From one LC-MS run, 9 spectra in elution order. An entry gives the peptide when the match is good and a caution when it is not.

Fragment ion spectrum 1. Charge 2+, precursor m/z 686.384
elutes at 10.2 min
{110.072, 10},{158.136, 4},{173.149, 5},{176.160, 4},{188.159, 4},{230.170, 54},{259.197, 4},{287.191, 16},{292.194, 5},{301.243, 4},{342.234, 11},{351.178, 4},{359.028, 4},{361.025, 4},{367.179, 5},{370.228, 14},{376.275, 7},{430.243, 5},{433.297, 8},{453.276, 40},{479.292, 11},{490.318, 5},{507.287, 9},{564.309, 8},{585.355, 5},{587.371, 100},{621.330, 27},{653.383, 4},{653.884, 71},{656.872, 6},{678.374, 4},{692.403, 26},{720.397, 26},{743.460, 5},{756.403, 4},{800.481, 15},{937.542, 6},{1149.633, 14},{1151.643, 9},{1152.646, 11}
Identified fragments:
y1	376.275
y2	433.297
y3	490.318
y4	587.371
y6	743.460
y7	800.481
y8	937.542
b1	287.191
b2-CH4SO	370.228
b3-CH4SO	507.287
b4-CH4SO	564.309
b5-CH4SO	621.330
b6-CH4SO	720.397
a1	259.197
parent-CH4SO++	653.884
int(HGGV)	351.178
imm(H)	110.072
cleaved tag	230.170
Likeliest peptide: [TMT6plex]-GM[Oxidation]HGGVPGGK[TMT6plex] via the M+1 peak
Confidence: very strong
Elemental formula: C53[13C]8H101N15[15N]2O16S | Calculated mass: 1369.7542 Da | Residues the ladder does not order: G5-V6

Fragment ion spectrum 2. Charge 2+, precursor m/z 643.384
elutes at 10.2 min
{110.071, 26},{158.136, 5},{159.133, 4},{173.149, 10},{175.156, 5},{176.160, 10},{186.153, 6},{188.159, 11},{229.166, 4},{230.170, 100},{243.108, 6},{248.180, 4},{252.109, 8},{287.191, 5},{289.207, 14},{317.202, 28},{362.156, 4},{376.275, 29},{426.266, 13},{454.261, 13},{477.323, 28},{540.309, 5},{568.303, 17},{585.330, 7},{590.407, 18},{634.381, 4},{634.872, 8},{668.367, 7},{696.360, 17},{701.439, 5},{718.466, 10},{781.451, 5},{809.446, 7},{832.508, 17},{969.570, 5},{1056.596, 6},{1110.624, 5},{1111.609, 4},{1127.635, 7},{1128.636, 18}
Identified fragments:
y1	376.275
y2	477.323
y3	590.407
y4	718.466
y5	832.508
y6	969.570
b1	317.202
b2	454.261
b3	568.303
b4	696.360
b5	809.446
y4-NH3	701.439
a1	289.207
a2	426.266
a3	540.309
a4	668.367
a5	781.451
parent-H2O++	634.381
parent-NH3++	634.872
int(NQ)	243.108
int(HN)	252.109
imm(H)	110.071
cleaved tag	230.170
Likeliest peptide: [TMT6plex]-SHNQLTK[TMT6plex]
Confidence: very strong
Elemental formula: C50[13C]8H98N14[15N]2O16 | Calculated mass: 1284.7556 Da | Residues the ladder does not order: none

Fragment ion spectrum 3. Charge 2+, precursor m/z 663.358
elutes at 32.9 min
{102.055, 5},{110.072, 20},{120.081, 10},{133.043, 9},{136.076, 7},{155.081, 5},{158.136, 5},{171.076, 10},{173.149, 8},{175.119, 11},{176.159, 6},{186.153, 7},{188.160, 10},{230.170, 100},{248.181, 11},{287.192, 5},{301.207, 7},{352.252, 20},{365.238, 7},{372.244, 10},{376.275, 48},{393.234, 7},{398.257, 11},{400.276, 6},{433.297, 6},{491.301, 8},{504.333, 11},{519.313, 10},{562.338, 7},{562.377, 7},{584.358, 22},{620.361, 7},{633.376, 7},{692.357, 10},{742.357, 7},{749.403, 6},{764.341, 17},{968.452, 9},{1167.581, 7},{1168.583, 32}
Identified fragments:
y1	376.275
y3	562.377
b1	393.234
b4	764.341
a1	365.238
imm(Y)	136.076
cleaved tag	230.170
Likeliest peptide: [TMT6plex]-YYADSVK[TMT6plex], carrying a sodium ion in place of a proton (+21.982 Da) at an undetermined site
Confidence: strong

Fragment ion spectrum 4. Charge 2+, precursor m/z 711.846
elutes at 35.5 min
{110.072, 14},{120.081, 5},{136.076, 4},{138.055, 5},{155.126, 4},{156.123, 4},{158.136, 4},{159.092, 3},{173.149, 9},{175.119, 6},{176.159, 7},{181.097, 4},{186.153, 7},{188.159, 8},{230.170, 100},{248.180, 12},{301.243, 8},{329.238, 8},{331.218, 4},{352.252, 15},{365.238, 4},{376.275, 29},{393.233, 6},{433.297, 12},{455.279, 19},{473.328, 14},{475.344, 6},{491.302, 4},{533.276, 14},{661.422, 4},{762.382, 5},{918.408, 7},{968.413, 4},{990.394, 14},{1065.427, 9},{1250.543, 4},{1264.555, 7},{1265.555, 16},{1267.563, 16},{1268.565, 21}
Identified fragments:
y1	376.275
y2	433.297
b1	393.233
b5	990.394
a1	365.238
imm(Y)	136.076
imm(W)	159.092
cleaved tag	230.170
Likeliest peptide: [TMT6plex]-YWC[Carbamidomethyl]NDGK[TMT6plex] + a sodium ion in place of a proton (+21.982 Da) (site open)
Confidence: strong

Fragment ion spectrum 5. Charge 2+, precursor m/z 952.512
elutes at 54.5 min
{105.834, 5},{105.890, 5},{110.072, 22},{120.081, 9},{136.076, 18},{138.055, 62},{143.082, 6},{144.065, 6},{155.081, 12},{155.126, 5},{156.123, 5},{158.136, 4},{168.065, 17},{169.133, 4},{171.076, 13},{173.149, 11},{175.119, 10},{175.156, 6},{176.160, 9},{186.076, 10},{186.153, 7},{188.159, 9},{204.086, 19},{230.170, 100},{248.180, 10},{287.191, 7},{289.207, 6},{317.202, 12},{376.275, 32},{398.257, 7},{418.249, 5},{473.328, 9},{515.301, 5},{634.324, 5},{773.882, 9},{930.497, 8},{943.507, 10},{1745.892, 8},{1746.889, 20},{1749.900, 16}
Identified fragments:
y1	376.275
b1	317.202
b2	418.249
a1	289.207
parent-H2O++	943.507
cleaved tag	230.170
Likeliest peptide: [TMT6plex]-STSESTAALGC[Carbamidomethyl]LVK[TMT6plex] and a sodium ion in place of a proton (+21.982 Da), position not fixed by the fragments
Confidence: weak

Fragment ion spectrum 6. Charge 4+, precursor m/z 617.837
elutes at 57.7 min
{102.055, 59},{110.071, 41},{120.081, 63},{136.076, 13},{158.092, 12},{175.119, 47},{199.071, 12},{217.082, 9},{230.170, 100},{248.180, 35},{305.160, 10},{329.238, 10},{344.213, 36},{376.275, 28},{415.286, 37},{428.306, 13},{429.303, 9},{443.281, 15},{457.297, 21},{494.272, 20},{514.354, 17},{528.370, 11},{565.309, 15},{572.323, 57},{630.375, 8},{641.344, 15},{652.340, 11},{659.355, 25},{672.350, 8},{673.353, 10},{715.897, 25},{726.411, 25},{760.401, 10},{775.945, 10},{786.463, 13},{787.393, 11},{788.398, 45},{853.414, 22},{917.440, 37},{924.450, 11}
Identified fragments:
y1	175.119
y4	494.272
y5	565.309
y6	652.340
y8	853.414
y9	924.450
y12++	726.411
y13++	775.945
b1	344.213
b2	457.297
b3	572.323
b4	659.355
b5	788.398
b6	917.440
b9++	715.897
y1-NH3	158.092
y2-NH3	305.160
b4-H2O	641.344
a2	429.303
a5	760.401
int(SE-H2O)	199.071
int(SE)	217.082
int(GK[TMT6plex])	415.286
int(VGK[TMT6plex])	514.354
int(GK[TMT6plex]I)	528.370
imm(E)	102.055
imm(F)	120.081
cleaved tag	230.170
Likeliest peptide: [TMT6plex]-NIDSEEVGK[TMT6plex]IASNSATAFR via the M+1 peak
Confidence: very strong
Elemental formula: C100[13C]8H177N27[15N]2O36 | Calculated mass: 2466.3120 Da | Residues the ladder does not order: G8-K9, S12-N13, T16-F18

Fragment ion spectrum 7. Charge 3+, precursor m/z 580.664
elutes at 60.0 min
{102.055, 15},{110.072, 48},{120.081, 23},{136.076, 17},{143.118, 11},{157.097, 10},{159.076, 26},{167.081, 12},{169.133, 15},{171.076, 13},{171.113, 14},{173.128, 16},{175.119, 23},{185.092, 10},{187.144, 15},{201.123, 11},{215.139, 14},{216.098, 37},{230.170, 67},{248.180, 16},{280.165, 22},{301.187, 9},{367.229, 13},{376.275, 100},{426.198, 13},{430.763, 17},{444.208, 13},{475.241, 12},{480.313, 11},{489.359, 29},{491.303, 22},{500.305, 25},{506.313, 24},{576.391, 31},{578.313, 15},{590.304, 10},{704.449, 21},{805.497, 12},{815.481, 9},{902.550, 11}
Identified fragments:
y1	376.275
y2	489.359
y3	576.391
y5	704.449
y6	805.497
y7	902.550
y8++	500.305
b2	159.076
b3	216.098
b5	444.208
y8-H2O++	491.303
b5-H2O	426.198
int(GL-CO)	143.118
int(PS-CO)	157.097
int(PS-H2O)	167.081
int(GL)	171.113
int(SL-CO)	173.128
int(PS)	185.092
int(SL)	201.123
cleaved tag	230.170
Likeliest peptide: TGGLDLPSPPTGASLK[TMT6plex]
Confidence: very strong
Elemental formula: C74[13C]4H131N18[15N]O25 | Calculated mass: 1738.9668 Da | Residues the ladder does not order: T1-G2, L4-D5, L6-S8, G12-A13

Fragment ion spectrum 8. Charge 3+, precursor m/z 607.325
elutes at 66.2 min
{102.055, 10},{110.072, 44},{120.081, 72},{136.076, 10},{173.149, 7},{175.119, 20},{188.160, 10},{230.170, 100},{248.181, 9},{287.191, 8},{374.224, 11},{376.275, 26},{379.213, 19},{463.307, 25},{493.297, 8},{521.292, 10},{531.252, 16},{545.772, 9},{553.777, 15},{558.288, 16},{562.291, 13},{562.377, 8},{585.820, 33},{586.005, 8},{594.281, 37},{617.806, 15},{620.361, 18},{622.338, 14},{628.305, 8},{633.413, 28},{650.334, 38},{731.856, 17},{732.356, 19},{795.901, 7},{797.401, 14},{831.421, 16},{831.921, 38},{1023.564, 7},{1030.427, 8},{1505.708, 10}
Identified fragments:
y1	376.275
y2	463.307
y3	562.377
y4	633.413
y8	1023.564
y9++	585.820
b1	287.191
b2	374.224
b3	521.292
b4	650.334
b5	797.401
a3	493.297
a4	622.338
imm(E)	102.055
imm(F)	120.081
cleaved tag	230.170
Likeliest peptide: [TMT6plex]-GSFEFPVGDAVSK[TMT6plex] plus a sodium ion in place of a proton (+21.982 Da), site not determined
Confidence: strong

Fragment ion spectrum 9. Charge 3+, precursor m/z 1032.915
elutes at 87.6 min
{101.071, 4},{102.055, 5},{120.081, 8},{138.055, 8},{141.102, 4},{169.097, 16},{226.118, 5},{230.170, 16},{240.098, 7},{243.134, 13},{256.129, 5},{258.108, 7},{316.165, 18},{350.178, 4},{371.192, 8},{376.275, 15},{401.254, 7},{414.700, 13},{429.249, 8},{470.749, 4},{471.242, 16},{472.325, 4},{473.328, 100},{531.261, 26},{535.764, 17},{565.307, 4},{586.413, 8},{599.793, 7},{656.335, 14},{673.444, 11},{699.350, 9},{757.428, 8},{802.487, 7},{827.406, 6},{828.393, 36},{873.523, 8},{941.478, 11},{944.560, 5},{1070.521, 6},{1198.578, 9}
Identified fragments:
y1	376.275
y2	473.328
y3	586.413
y4	673.444
y5	802.487
y6	873.523
y7	944.560
b3	531.261
b5	699.350
b6	828.393
b7	941.478
b8	1070.521
b9	1198.578
int(PA-CO)	141.102
int(PA)	169.097
int(EQ-H2O)	240.098
int(EL)	243.134
int(SPA)	256.129
int(EQ)	258.108
int(PAF)	316.165
int(LEQ)	371.192
int(PAFI)	429.249
imm(Q)	101.071
imm(E)	102.055
imm(F)	120.081
cleaved tag	230.170
Likeliest peptide: [TMT6plex]-N[Deamidated]ADPAELEQIVLSPAFILAAESLPK[TMT6plex] via the M+1 peak
Confidence: strong
Elemental formula: C136[13C]8H233N29[15N]2O43 | Calculated mass: 3094.7208 Da | Residues the ladder does not order: N1-D3, P4-A5, I10-L18

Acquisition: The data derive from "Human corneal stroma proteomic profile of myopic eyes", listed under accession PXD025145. The analysed material came from Homo sapiens. Experimental condition: run type: fraction series; material: corneal stroma tissue (surgical lenticule); clinical group: myopia; tmt channels: low myopia (3 pools) and high myopia (3 pools); fraction: fraction 8. Proteins were cut into peptides with trypsin. Fragment spectra were generated by HCD and measured on Q Exactive.